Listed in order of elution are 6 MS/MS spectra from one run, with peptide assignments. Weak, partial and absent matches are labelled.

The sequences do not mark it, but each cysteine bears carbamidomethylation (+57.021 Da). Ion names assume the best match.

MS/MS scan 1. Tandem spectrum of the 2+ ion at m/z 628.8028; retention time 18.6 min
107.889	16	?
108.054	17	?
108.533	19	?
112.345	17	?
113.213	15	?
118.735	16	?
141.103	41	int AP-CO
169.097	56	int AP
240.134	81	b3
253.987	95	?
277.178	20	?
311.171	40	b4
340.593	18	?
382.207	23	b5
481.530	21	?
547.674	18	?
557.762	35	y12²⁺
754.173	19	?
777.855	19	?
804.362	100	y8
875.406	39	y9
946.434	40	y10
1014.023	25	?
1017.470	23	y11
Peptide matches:
1. AAPAAAGGASNQDR, probability 0.90
Theoretical neutral mass: 1255.5905 Da; Intensity explained: 59%; Protein: Small ribosomal subunit protein uS9c (CHLRE_02g106750v5, A0A2K3E2Q3); Residues: 46-59; Species: Chlamydomonas reinhardtii

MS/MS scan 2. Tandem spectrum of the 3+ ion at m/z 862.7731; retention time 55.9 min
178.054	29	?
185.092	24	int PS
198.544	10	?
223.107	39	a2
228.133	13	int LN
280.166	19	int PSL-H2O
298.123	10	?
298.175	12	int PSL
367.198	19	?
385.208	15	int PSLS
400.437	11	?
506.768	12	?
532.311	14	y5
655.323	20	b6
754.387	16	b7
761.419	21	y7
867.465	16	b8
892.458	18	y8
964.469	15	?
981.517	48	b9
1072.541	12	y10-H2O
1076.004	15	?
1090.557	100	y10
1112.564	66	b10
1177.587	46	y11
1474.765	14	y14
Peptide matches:
1. SYPAHVVLNMPSLSPTMTQGNITK, probability 0.90
Theoretical neutral mass: 2585.2982 Da; Intensity explained: 81%; Protein: Acetyltransferase component of pyruvate dehydrogenase complex (CHLRE_09g386735v5, A0A2K3DCF4); Residues: 50-73; Species: Chlamydomonas reinhardtii

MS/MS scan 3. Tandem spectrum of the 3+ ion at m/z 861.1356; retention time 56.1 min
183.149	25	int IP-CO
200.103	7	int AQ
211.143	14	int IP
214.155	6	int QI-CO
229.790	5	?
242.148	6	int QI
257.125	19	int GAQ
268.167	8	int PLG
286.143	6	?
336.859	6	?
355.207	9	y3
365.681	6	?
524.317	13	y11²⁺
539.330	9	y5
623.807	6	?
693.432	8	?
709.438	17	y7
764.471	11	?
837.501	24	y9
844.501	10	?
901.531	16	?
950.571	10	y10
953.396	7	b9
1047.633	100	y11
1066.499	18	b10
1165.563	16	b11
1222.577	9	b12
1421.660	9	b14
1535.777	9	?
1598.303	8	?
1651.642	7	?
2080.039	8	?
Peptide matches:
1. KNNFYGGN[+0.9840]GIVGAQIPLGAGIALAHK, probability 0.55
2. KN[+0.9840]NFYGGNGIVGAQIPLGAGIALAHK, probability 0.20
3. KNN[+0.9840]FYGGNGIVGAQIPLGAGIALAHK, probability 0.15
The peaks do not settle the modification site.
Protein: Pyruvate dehydrogenase E1 component subunit alpha (CHLRE_07g337650v5, A0A2K3DKC3); Residues: 159-184; Species: Chlamydomonas reinhardtii

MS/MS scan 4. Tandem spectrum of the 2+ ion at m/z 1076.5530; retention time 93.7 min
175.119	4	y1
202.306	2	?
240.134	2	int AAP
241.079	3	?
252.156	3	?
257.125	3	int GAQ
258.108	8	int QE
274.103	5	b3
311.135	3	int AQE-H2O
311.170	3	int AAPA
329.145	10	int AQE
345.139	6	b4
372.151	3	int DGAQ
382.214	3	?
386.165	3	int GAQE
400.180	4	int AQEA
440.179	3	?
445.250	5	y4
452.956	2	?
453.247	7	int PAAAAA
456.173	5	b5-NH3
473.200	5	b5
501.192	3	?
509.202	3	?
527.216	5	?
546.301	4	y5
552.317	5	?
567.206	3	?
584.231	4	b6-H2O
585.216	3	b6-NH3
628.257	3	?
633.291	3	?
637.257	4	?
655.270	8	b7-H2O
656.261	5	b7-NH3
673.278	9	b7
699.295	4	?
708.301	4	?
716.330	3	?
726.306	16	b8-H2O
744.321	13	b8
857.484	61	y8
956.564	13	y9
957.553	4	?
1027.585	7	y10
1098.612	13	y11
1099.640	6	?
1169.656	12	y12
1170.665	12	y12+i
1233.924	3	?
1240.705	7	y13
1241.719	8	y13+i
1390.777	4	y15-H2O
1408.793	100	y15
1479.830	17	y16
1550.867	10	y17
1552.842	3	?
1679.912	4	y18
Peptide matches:
1. TDGAQEAAPAAAAAVPTLTAAQR, probability 0.99
Theoretical neutral mass: 2151.0920 Da; Intensity explained: 85%; Protein: Uncharacterized protein (CHLRE_07g313050v5, A0A2K3DIH6); Residues: 40-62; Species: Chlamydomonas reinhardtii

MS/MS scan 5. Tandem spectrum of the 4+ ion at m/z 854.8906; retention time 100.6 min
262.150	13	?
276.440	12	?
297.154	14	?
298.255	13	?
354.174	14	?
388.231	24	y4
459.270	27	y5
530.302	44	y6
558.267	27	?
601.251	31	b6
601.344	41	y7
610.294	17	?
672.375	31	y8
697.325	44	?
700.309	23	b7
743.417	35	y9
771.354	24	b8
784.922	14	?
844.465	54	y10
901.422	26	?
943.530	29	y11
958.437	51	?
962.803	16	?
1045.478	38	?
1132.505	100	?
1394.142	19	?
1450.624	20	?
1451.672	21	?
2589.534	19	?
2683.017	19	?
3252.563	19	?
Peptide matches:
1. AAEEEAVAEATGGSSSSSSNSSSSGSSAVTAAAAAAAAR as its M+1 isotope, probability 0.90
Theoretical neutral mass: 3414.5255 Da; Intensity explained: 41%; Protein: Uncharacterized protein (CHLRE_04g217904v5, A0A2K3DTE5); Residues: 204-242; Species: Chlamydomonas reinhardtii

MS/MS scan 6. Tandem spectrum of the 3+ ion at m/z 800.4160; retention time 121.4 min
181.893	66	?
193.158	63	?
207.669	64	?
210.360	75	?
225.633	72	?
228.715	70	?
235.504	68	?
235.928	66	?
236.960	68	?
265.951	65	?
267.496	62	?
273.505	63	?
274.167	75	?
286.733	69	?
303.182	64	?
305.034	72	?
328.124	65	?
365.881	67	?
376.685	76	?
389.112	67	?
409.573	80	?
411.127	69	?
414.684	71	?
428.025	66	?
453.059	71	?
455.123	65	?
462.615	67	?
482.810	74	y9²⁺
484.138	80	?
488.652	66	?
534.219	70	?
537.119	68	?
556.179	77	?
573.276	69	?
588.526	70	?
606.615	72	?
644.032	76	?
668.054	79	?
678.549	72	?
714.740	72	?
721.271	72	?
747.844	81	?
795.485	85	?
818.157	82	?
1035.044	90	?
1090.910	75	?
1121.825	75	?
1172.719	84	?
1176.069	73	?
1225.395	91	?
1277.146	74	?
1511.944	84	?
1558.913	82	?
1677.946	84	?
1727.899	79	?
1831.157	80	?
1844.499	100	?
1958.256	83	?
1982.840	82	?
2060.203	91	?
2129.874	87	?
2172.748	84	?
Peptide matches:
1. MLDMGFEPQ[+0.9840]IRDVVRALPPGR as its M+1 isotope, probability 0.55
2. MLDMGFEPQIRDVVRALPPGR as its M+2 isotope, probability 0.05
3. another sequence or form, probability 0.40
A deamidated peptide is hard to tell from a heavier isotope of the unmodified one.

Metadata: The sample material stems from Chlamydomonas reinhardtii. Digestion enzyme: trypsin. For these measurements the instrument was Q Exactive.